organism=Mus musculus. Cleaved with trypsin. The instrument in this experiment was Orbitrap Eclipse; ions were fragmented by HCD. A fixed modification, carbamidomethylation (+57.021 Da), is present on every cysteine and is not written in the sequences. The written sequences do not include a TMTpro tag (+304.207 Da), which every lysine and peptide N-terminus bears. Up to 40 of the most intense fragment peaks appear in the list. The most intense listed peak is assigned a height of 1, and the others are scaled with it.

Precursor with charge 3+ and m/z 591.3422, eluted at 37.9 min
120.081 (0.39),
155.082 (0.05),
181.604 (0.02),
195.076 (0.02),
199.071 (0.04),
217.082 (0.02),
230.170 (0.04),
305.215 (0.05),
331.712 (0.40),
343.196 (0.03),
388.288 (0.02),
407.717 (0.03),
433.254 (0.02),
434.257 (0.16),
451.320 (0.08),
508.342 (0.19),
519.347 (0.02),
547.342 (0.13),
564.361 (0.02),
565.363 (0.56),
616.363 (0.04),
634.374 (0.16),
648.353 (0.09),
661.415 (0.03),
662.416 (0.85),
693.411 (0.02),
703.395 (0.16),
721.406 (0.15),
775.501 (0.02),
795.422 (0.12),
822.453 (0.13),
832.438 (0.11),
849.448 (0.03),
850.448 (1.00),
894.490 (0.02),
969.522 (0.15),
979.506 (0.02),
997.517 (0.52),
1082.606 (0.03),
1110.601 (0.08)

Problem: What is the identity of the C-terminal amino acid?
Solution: K (lysine).

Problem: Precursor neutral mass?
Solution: The m/z less the proton mass (1.00728), all multiplied by 3, is 1771.005 Da.

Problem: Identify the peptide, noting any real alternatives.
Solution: ELSSEFLPGGK
Estimated probability: 99%

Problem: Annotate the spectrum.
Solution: 120.081 = F immonium; 155.082 = internal PG; 199.071 = internal SE-18; 217.082 = internal SE; 305.215 = whole tag; 331.712 = y4(2+); 434.257 = b1; 451.320 = y1; 508.342 = y2; 519.347 = a2; 547.342 = b2; 565.363 = y3; 616.363 = b3-18; 634.374 = b3; 662.416 = y4; 693.411 = a4; 703.395 = b4-18; 721.406 = b4; 775.501 = y5; 822.453 = a5; 832.438 = b5-18; 850.448 = b5; 969.522 = a6; 979.506 = b6-18; 997.517 = b6; 1082.606 = a7; 1110.601 = b7

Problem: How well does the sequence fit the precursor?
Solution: Since the calculated m/z is 591.3410, the error works out to +2.0 ppm.

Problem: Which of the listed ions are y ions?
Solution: y1, y2, y3, y4 and y5.

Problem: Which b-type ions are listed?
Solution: b1, b2, b3, b4, b5, b6 and b7.